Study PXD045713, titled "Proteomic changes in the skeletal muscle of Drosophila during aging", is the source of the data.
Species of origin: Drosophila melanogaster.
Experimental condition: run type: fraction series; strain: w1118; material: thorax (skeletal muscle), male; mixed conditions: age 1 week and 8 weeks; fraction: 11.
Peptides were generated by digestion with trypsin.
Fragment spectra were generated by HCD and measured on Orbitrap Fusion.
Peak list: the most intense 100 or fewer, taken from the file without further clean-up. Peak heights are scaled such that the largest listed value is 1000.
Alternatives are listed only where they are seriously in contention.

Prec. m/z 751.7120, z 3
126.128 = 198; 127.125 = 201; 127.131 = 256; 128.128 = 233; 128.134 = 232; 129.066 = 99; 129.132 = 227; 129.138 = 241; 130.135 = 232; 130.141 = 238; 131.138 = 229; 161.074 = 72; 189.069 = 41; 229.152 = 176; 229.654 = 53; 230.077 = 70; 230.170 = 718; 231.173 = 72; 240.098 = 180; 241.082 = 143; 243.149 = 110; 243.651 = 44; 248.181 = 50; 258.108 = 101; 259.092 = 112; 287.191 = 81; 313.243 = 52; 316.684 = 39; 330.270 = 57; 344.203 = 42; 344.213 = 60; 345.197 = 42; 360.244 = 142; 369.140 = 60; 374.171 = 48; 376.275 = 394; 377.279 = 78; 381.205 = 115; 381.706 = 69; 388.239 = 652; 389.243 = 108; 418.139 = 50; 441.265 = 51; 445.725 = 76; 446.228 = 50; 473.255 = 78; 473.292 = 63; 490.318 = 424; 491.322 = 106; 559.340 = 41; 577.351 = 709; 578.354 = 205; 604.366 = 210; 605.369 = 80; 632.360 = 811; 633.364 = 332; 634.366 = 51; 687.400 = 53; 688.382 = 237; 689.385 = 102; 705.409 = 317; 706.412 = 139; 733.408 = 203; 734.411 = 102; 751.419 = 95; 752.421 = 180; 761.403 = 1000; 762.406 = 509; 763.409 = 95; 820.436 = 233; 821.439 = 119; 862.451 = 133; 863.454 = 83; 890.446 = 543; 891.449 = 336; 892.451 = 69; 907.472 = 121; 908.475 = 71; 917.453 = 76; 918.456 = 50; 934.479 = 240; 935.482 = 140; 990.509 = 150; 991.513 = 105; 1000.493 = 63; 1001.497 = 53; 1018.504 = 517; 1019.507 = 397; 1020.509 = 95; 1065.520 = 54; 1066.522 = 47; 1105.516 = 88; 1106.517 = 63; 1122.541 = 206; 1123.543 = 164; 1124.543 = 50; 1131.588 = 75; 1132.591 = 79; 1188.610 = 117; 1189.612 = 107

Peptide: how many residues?
It contains 16 residues.

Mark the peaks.
- 376.28: y1 +K[+229.1629]
- 490.32: y2 +N
- 577.35: y3 +S
- 705.41: y4 +Q
- 820.44: y5 +D
- 934.48: y6 +N
- 1065.52: y7 +M
- 1122.54: y8 +G
- 287.19: b1 +[+229.1629]-G
- 388.24: b2 +T
- 632.36: b4 +PF
- 761.40: b5 +E
- 890.45: b6 +E
- 1018.50: b7 +Q
- 1131.59: b8 +L
- 1188.61: b9 +G
- 473.29: y2-NH3
- 559.34: y3-H2O
- 687.40: y4-H2O
- 688.38: y4-NH3
- 344.20: y4-H2O²⁺
- 917.45: y6-NH3
- 1105.52: y8-NH3
- 1000.49: b7-H2O
- 360.24: a2
- 604.37: a4
- 733.41: a5
- 862.45: a6
- 990.51: a7
- 161.07: internal-GM-CO
- 189.07: internal-GM
- 230.08: internal-ND
- 240.10: internal-EQ-H2O
- 241.08: internal-EE-H2O
- 258.11: internal-EQ
- 259.09: internal-EE
- 374.17: internal-PFE
- 418.14: internal-GMND
- 230.17: tag ion
- 126.13: reporter
- 127.13: reporter
- 127.13: reporter
- 128.13: reporter
- 128.13: reporter
- 129.13: reporter
- 129.14: reporter
- 130.14: reporter
- 130.14: reporter
- 131.14: reporter
- 231.17: tag ion M+1
- 377.28: y1 M+1
- 389.24: b2 M+1
- 491.32: y2 M+1
- 578.35: y3 M+1
- 605.37: a4 M+1
- 633.36: b4 M+1
- 634.37: b4 M+2
- 689.39: y4-NH3 M+1
- 706.41: y4 M+1
- 734.41: a5 M+1
- 762.41: b5 M+1
- 763.41: b5 M+2
- 821.44: y5 M+1
- 863.45: a6 M+1
- 891.45: b6 M+1
- 892.45: b6 M+2
- 918.46: y6-NH3 M+1
- 935.48: y6 M+1
- 991.51: a7 M+1
- 1001.50: b7-H2O M+1
- 1019.51: b7 M+1
- 1020.51: b7 M+2
- 1066.52: y7 M+1
- 1106.52: y8-NH3 M+1
- 1123.54: y8 M+1
- 1124.54: y8 M+2
- 1132.59: b8 M+1
- 1189.61: b9 M+1

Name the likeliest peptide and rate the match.
[+229.1629]-GTPFEEQLGMNDQSNK[+229.1629]
Confidence: 99%